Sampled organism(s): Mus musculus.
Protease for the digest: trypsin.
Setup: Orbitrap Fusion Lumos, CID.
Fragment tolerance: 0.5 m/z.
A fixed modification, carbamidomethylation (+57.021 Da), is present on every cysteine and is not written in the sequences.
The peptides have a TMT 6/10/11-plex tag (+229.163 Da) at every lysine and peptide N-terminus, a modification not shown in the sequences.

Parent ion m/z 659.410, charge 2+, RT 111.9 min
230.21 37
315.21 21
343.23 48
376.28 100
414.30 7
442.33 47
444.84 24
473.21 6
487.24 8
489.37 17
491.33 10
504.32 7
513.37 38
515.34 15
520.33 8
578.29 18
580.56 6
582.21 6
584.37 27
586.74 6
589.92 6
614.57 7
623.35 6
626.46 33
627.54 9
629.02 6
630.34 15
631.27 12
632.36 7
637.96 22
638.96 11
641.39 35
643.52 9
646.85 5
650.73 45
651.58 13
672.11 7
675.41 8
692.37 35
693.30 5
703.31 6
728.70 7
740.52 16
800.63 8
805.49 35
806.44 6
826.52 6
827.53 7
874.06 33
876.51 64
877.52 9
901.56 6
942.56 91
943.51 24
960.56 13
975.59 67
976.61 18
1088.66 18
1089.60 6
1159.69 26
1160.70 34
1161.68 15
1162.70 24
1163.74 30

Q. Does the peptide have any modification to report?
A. No.

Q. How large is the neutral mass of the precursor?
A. (m/z − 1.00728) × 2 = 1316.805 Da.

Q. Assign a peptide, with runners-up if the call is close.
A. LVALNSDK
Chance of being right: 99%

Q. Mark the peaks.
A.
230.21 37 none
315.21 21 a1
343.23 48 b1
376.28 100 y1
414.30 7 a2
442.33 47 b2
444.84 24 none
473.21 6 y2-H2O
487.24 8 none
489.37 17 none
491.33 10 y2
504.32 7 none
513.37 38 b3
515.34 15 none
520.33 8 none
578.29 18 y3
580.56 6 none
582.21 6 none
584.37 27 none
586.74 6 none
589.92 6 none
614.57 7 none
623.35 6 none
626.46 33 b4
627.54 9 b4 M+1
629.02 6 none
630.34 15 none
631.27 12 none
632.36 7 none
637.96 22 none
638.96 11 none
641.39 35 none
643.52 9 none
646.85 5 none
650.73 45 precursor-H2O(2+)
651.58 13 none
672.11 7 none
675.41 8 y4-NH3
692.37 35 y4
693.30 5 y4 M+1
703.31 6 none
728.70 7 none
740.52 16 b5
800.63 8 none
805.49 35 y5
806.44 6 y5 M+1
826.52 6 none
827.53 7 b6
874.06 33 none
876.51 64 y6
877.52 9 y6 M+1
901.56 6 none
942.56 91 b7
943.51 24 b7 M+1
960.56 13 none
975.59 67 y7
976.61 18 y7 M+1
1088.66 18 none
1089.60 6 none
1159.69 26 none
1160.70 34 none
1161.68 15 none
1162.70 24 none
1163.74 30 none

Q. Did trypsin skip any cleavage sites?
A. None.